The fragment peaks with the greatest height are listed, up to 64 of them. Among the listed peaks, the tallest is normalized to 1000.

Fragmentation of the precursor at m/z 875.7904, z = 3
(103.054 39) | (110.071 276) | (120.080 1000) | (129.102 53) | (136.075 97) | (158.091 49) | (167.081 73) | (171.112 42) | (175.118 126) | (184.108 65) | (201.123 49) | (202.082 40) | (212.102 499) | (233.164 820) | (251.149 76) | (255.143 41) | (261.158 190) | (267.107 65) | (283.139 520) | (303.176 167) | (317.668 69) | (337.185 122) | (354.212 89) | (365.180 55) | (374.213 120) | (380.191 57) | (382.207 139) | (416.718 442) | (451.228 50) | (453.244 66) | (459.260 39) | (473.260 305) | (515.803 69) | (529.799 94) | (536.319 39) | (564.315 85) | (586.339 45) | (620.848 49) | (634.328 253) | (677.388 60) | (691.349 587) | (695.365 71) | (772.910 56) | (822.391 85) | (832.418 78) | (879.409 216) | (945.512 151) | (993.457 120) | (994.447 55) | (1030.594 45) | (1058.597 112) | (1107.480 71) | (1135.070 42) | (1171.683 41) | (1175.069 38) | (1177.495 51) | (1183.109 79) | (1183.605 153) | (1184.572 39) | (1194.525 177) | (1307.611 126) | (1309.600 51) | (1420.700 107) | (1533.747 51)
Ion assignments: y1 at 175.118; y3 at 303.176; y4 at 374.213; y6 at 634.328; y6^2 at 317.668; y7 at 691.349; y8 at 822.391; y9 at 879.409; y10 at 993.457; y12 at 1194.525; y13 at 1307.611; y14 at 1420.700; y23^2 at 1183.109; b2 at 261.158; y1-NH3 at 158.091; y12-NH3 at 1177.495; a2 at 233.164; internal-AV at 171.112; internal-PN-CO at 184.108; internal-LS at 201.123; internal-SN at 202.082; internal-PN at 212.102; internal-HL at 251.149; internal-EH at 267.107; internal-PNA at 283.139; internal-LEH at 380.191; internal-PNAV at 382.207; internal-ALEH at 451.228; internal-PNAVA at 453.244; imm. H at 110.071; imm. F at 120.080; y23^2 isotope at 1183.605
Peptide call: FLPNAVALEHLILSNNGMGP[Oxidation]FAGAR 99%
Mods: oxidation on P20; Elemental formula: C118H185N33O33S; Monoisotopic mass: 2624.3533 Da; Matched intensity: 70%; Observed mass: 2624.349 Da

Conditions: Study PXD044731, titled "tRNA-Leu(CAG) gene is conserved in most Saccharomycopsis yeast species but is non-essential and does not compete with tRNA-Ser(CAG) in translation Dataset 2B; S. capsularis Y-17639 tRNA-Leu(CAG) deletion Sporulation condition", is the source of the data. Sample species: Saccharomycopsis capsularis. The peptides come from proteins digested with trypsin. MS2 spectra: HCD, acquired on Q Exactive.